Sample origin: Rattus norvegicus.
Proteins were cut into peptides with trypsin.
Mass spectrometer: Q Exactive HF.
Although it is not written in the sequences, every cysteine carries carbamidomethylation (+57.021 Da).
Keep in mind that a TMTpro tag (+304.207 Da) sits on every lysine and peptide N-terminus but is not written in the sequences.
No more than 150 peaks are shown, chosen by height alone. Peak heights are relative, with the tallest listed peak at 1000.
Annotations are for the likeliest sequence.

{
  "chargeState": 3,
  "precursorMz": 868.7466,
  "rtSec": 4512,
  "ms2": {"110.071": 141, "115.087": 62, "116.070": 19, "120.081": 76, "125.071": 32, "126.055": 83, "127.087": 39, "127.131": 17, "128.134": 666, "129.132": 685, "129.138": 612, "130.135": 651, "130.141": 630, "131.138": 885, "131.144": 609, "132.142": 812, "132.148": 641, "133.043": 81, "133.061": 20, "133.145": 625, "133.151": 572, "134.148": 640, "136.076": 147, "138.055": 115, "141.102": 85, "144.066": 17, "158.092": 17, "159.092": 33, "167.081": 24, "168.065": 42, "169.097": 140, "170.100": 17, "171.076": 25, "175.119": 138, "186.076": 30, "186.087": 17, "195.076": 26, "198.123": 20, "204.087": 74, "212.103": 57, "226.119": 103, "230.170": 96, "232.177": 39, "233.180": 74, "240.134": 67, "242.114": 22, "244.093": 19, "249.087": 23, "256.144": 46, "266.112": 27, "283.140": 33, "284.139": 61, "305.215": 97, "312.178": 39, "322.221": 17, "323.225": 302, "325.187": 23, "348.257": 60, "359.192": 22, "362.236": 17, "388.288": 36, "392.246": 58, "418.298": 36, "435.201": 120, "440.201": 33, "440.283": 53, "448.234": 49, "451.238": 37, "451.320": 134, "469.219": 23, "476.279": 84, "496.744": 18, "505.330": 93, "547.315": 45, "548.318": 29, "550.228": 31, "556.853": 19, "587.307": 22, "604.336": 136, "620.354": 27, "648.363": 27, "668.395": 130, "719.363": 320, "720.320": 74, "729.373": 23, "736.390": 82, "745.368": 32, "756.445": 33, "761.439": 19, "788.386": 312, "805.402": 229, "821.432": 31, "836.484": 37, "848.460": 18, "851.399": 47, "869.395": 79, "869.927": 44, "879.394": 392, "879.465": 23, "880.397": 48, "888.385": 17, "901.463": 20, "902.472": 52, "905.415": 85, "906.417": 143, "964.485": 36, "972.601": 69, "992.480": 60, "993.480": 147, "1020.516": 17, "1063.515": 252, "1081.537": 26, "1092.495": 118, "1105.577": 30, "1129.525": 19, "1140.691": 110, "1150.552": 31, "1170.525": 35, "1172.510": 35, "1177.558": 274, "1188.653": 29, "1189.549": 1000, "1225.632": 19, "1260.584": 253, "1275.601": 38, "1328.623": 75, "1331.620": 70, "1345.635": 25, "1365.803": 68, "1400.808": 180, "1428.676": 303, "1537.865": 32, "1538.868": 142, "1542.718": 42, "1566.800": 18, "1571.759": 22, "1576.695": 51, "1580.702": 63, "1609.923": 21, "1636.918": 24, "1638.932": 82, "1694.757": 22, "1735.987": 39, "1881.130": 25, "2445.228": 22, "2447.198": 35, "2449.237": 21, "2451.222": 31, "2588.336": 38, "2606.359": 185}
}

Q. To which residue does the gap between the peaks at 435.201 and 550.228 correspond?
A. Measured gap 115.027 versus residue mass 115.027: a match to aspartate (D).

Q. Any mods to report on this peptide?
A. The answer is no.

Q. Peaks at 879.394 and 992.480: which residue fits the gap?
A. The gap comes to 113.086. The residue that fits is leucine or isoleucine (L/I), residue mass 113.084.

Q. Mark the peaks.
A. 175.119 -> y1; 435.201 -> y3; 550.228 -> y4; 905.415 -> y8; 362.236 -> b1; 476.279 -> b2; 547.315 -> b3; 604.336 -> b4; 719.363 -> b5; 879.394 -> b6; 992.480 -> b7; 1063.515 -> b8; 1177.558 -> b9; 158.092 -> y1-NH3; 888.385 -> y8-NH3; 1170.525 -> y10-H2O; 587.307 -> b4-NH3; 1328.623 -> b11-NH3; 851.399 -> a6; 964.485 -> a7; 240.134 -> int. PAA; 244.093 -> int. AGD; 283.140 -> int. ANP; 469.219 -> int. PWGQ; 133.043 -> C(cam) immonium; 159.092 -> W immonium; 305.215 -> whole tag; 127.131 -> tag reporter; 128.134 -> tag reporter; 129.132 -> tag reporter; 129.138 -> tag reporter; 130.135 -> tag reporter; 130.141 -> tag reporter; 131.138 -> tag reporter; 131.144 -> tag reporter; 132.142 -> tag reporter; 132.148 -> tag reporter; 133.145 -> tag reporter; 133.151 -> tag reporter; 134.148 -> tag reporter; 548.318 -> b3 13C; 880.397 -> b6 13C

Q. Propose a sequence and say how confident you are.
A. GNAGDCLANPAAPWGQGIDMER (0.99)

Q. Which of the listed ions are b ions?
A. b1, b2, b3, b4, b5, b6, b7, b8 and b9.

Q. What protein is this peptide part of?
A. Glutamate receptor 4 (Gria4, P19493), residues 326 to 347.

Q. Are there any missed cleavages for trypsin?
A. There are none.